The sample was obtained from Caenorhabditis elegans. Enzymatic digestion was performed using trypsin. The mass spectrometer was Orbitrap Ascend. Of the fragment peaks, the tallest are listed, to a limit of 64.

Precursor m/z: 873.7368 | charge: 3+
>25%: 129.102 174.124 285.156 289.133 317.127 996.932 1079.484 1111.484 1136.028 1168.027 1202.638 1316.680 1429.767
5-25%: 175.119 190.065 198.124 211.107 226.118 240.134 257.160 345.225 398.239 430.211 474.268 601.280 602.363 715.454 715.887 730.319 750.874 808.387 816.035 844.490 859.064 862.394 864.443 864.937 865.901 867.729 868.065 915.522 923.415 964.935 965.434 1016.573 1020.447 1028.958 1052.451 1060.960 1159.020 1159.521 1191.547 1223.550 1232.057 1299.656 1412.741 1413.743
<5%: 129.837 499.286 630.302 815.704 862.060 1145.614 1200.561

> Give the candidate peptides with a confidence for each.
[Carbamidomethyl]-VQLTQM[Oxidation]DDDQLLENEQEARDR
Probability correct: 85%
Alternative assignments: none in contention

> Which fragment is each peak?
y19++ 1168.027 | a1 129.102 | y18++ 1111.484 | b2 285.156 | y19-CH4SO++ 1136.028 | y16++ 996.932 | y18-CH4SO++ 1079.484 | b3 398.239 | y13++ 808.387 | y14++ 865.901 | y17++ 1060.960 | precursor-NH3+++ 868.065 | y1 175.119 | y12++ 750.874 | y17-NH3++ 1052.451 | y15++ 923.415 | y19-NH3++ 1159.521 | y20-NH3++ 1223.550 | y20++ 1232.057 | y16-CH4SO++ M+1 965.434 | a2 257.160 | y19-H2O++ 1159.020 | precursor-H2O+++ 867.729 | y16-CH4SO++ 964.935 | y17-CH4SO++ 1028.958 | y10++ 630.302 | b4 499.286

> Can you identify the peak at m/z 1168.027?
At m/z 1168.027 the ion is y19++, which denotes the last 19 residues (LTQMDDDQLLENEQEARDR), charge 2+.